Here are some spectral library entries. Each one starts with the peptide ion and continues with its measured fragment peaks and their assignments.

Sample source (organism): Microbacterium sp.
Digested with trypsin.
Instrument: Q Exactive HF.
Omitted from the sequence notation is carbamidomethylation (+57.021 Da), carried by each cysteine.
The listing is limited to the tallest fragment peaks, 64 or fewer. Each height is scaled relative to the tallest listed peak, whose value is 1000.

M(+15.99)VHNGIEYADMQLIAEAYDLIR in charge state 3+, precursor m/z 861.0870
185.129: 83 = IA internal
187.071: 29 = AD internal
197.129: 35
199.181: 74 = LI-CO internal
201.087: 67 = AE internal
204.134: 31
215.139: 116 = IE-CO internal
219.080: 120 = DM-CO internal
226.119: 66
227.176: 59 = LI internal
235.107: 33 = YA internal
242.114: 56
242.149: 36 = QL internal
243.133: 31 = IE internal
247.075: 105 = DM internal
258.107: 26
260.106: 152 = MQ internal
271.151: 90
284.123: 28
288.204: 116 = y2
345.140: 26
350.135: 190 = YAD internal
375.133: 60 = DMQ internal
401.288: 261 = y3
479.176: 28 = EYAD internal
483.232: 72
498.211: 61 = b4
516.315: 145 = y4
573.753: 37 = b10++
582.303: 112
618.354: 33
626.313: 29
656.404: 25
668.318: 153 = b6
679.380: 282 = y5
716.404: 79
733.382: 89 = y6-NH3
750.417: 421 = y6
787.442: 76
797.364: 279 = b7
812.369: 27
879.459: 489 = y7
900.534: 33
925.455: 26
930.524: 53
950.497: 1000 = y8
955.562: 37
960.423: 158 = b8
1031.464: 144 = b9
1063.581: 628 = y9
1082.489: 62 = b10-CH4SO
1085.540: 71
1146.494: 418 = b10
1176.671: 256 = y10
1213.519: 28
1277.521: 127 = b11
1304.728: 32 = y11
1326.686: 32
1341.581: 27
1342.781: 138
1343.755: 65
1405.592: 126 = b12
1518.686: 29 = b13
1623.932: 72
Chance of being right: 99%

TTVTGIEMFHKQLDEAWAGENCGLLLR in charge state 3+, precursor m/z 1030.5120
217.081: 72
230.130: 42 = AW-CO internal
239.138: 44
240.135: 68
258.121: 41 = AW internal
258.148: 40
266.161: 66 = HK internal
284.160: 694 = b3-H2O
286.138: 41
288.117: 69
288.202: 216 = y2
302.172: 138 = b3
325.151: 44
343.159: 45
343.233: 47
385.208: 125 = b4-H2O
401.204: 56 = TGIE internal
401.287: 172 = y3
403.218: 175 = b4
424.218: 144
432.248: 44 = a5
442.231: 164 = b5-H2O
456.246: 49
460.235: 74 = b5
469.206: 42
537.305: 137
555.316: 47 = b6-H2O
571.392: 146 = y5
684.359: 52 = b7-H2O
731.416: 70 = y6
845.460: 301 = y7
944.452: 48
974.506: 126 = y8
1102.566: 1000 = y10
1199.575: 49
1229.569: 44
1230.600: 59
1288.647: 501 = y11
1301.656: 64
1302.673: 164
1345.150: 52
1359.672: 156 = y12
1360.679: 230 = y12 iso1
1395.202: 59
1395.686: 44
1399.676: 126
1416.734: 72
1470.730: 45 = y13-H2O
1488.743: 204 = y13
1489.699: 210
1490.724: 63
1500.724: 43
1501.716: 47
1573.832: 61
1574.817: 165
1586.788: 48
1603.756: 146 = y14
1604.762: 207 = y14 iso1
1702.903: 44
1717.818: 161
1718.859: 53
1802.842: 44
1845.904: 129
1973.969: 48
Chance of being right: 99%